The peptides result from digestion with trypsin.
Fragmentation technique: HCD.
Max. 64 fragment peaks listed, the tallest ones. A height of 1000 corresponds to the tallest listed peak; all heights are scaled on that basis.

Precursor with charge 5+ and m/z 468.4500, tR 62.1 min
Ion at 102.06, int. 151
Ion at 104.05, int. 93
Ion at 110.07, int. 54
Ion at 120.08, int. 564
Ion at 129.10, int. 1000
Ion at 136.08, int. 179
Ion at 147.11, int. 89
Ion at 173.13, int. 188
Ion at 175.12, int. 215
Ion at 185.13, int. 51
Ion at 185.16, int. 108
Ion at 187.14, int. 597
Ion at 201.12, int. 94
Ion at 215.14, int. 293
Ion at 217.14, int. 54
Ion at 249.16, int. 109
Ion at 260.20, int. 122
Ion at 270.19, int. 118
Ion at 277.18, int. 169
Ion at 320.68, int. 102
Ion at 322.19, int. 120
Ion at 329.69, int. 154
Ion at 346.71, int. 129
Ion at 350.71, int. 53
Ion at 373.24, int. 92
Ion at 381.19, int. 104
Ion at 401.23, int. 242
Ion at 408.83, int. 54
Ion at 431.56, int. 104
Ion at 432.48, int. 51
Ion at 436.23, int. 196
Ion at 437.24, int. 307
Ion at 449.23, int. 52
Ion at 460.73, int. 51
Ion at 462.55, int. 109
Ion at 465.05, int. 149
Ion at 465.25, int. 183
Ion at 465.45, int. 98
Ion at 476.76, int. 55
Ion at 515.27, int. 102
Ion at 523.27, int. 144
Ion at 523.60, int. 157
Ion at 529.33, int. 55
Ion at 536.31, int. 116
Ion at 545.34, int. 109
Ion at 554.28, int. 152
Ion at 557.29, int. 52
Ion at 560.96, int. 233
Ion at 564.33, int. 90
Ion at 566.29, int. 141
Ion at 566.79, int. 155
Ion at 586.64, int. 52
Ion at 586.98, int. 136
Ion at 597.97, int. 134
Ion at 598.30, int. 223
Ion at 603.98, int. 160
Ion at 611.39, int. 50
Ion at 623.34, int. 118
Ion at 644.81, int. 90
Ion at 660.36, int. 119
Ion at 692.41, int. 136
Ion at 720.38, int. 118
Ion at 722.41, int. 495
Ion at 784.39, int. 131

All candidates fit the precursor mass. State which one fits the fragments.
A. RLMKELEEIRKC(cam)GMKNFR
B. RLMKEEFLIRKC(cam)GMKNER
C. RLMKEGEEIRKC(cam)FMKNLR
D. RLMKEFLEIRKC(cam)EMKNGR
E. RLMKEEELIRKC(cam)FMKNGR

The answer is A. Matched b and y fragment ions: 14 for A, 8 for B, 8 for C, 8 for D and 10 for E.

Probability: 90%
Peak identities: immonium E 102.06; immonium M 104.05; immonium F 120.08; y1 175.12; b2 270.19; b5-H2O 2+ 320.68; y2 322.19; b5 2+ 329.69; a3 373.24; b3 401.23; y3 436.23; y10 3+ 437.24; p-NH3 5+ 465.05; p-NH3 5+ 13C 465.25; p-NH3 5+ 13C2 465.45; b8 2+ 515.27; y12 3+ 523.27; y12 3+ 13C 523.60; b4 529.33; y13 3+ 560.96; y4 564.33; y14 3+ 603.98; y12 2+ 784.39